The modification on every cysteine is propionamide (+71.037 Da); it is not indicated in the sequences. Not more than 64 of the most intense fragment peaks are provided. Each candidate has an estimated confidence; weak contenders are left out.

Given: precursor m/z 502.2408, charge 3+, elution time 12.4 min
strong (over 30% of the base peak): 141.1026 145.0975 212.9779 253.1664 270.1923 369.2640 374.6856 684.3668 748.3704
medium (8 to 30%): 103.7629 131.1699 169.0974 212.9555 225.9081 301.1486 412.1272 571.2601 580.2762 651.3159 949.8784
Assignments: 374.6856 y8++ | 748.3704 y8 | 684.3668 y8-CH4SO | 145.0975 a2 | 580.2762 y6 | 651.3159 y7 | 301.1486 b3
Putative IDs: {"TAQSNSPAPASAM(+15.99)AGK": "good, 90%"}
Mods: oxidation on M13
Elemental formula: C60H101N19O24S
Precursor mass error: +1.2 ppm
Share of listed intensity explained: 47%
Protein match: Vesicle-associated membrane protein-associated protein B (VAPB, A2VDZ9)
Protein's organism: Bos taurus
Order not fixed by the main ion series: T1-Q3, S4-A8, S11-K16

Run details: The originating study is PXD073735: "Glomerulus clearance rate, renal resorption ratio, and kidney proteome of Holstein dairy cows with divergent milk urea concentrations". The material is from Bos taurus. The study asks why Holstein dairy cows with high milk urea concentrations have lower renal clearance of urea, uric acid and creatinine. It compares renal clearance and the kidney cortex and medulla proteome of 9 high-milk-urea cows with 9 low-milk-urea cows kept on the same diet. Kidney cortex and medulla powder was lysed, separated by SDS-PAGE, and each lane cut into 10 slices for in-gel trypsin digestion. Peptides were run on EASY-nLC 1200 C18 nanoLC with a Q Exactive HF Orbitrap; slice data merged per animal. Recorded for this sample: strain: German Holstein; material: kidney cortex and medulla; medium: total mixed ration, 15% crude protein. Proteins were cut into peptides with trypsin. Mass spectrometer used: Q Exactive HF.